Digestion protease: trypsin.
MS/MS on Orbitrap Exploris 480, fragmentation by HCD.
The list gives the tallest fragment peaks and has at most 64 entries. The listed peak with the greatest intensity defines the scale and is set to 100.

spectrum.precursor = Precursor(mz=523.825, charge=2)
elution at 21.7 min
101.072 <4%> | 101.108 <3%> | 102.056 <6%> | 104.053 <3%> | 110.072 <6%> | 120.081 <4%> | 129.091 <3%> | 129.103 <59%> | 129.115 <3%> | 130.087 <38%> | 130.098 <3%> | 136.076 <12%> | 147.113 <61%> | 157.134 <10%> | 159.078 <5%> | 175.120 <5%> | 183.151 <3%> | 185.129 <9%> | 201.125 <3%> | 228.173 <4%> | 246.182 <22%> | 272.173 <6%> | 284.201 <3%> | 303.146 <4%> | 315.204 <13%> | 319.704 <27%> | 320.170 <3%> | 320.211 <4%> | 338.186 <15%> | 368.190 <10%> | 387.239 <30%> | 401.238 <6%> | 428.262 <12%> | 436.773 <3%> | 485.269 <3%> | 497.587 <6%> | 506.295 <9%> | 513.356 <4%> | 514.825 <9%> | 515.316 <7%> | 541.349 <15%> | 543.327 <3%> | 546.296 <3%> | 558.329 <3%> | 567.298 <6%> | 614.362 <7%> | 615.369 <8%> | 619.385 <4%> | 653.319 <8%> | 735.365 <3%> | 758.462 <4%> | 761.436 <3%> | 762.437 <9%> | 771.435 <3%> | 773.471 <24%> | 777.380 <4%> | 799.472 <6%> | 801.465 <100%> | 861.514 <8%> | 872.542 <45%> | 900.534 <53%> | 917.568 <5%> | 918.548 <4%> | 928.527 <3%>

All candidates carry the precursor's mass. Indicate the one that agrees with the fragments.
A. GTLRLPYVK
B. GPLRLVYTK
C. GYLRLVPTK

A: GTLRLPYVK. b and y ions matched to peaks: 11 for A, 3 for B and 3 for C.

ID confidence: near certain
Matched peaks: 147.11 -> y1 +K | 246.18 -> y2 +V | 506.30 -> y4 +PY | 619.39 -> y5 +L | 159.08 -> b2 +GT | 428.26 -> b4 +LR | 541.35 -> b5 +L | 319.70 -> b6(2+) +P | 801.47 -> b7 +Y | 401.24 -> b7(2+) | 900.53 -> b8 +V | 129.10 -> y1-18 | 130.09 -> y1-17 | 228.17 -> y2-18 | 758.46 -> y6-17 | 513.36 -> a5 | 773.47 -> a7 | 872.54 -> a8 | 514.83 -> parent-18(2+) | 515.32 -> parent-17(2+) | 101.11 -> K immonium | 129.12 -> R immonium | 136.08 -> Y immonium